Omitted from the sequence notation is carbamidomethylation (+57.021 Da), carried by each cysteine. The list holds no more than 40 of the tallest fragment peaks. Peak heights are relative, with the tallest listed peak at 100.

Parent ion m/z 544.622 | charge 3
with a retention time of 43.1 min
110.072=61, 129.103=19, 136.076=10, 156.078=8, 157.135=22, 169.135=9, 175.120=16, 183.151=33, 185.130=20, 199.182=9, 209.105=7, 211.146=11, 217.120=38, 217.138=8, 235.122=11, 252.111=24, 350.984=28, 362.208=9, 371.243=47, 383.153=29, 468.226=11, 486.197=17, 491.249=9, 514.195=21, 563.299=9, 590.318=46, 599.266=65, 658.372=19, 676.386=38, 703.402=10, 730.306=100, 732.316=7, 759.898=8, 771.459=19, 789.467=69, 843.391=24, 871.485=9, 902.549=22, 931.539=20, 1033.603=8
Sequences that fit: {"LPLAHGSLLMMNHPT": "high, 99%"}
Modifications: none | Chemical formula: C72H118N20O19S2 | Protein: DNA oxidative demethylase ALKBH2 (ALKBH2, Q6NS38) | Protein's organism: Homo sapiens | Neutral mass: 1630.844 Da | Stretches of unproven order: L3-S7, N12-H13, P14-T15
Labelled peaks: 110.072 = H immonium; 157.135 = int LA-28; 183.151 = a2; 185.130 = int LA; 209.105 = int AH; 211.146 = b2; 217.120 = y2; 235.122 = int HP; 252.111 = int NH; 383.153 = int MNH; 468.226 = y4; 514.195 = int MMNH; 563.299 = int PLAHGS; 599.266 = y5; 658.372 = b7-18; 676.386 = b7; 730.306 = y6; 759.898 = y14(2+); 771.459 = b8-18; 789.467 = b8; 843.391 = y7; 902.549 = b9; 1033.603 = b10

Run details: Derived from Homo sapiens. The peptide ions were fragmented by HCD.